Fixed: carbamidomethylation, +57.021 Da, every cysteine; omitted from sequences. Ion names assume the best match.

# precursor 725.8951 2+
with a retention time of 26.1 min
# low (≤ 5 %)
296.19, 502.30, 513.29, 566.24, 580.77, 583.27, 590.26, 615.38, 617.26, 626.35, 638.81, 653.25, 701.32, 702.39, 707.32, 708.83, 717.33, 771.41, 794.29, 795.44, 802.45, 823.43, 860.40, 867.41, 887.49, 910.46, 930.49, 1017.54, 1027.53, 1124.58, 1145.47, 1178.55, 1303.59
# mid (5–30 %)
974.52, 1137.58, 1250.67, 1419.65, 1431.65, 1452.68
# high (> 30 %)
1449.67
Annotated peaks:
- 296.19: b3-18
- 502.30: y4
- 615.38: y5
- 887.49: y8
- 974.52: y9
- 1137.58: y10
- 1250.67: y11
Rank 1: VTLYSNSALLQNK 0.99
Elemental formula: C64H107N17O21 | Precursor error: -4.9 ppm | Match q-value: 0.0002 | Order not fixed by the main ion series: V1-T2, N6-A8, L10-K13

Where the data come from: Sample organism: Periconia digitata. Recorded for this sample: strain: Y3 (CNCM I-4278); material: mycelium. The proteins underwent trypsin digestion. Data were collected on timsTOF Pro.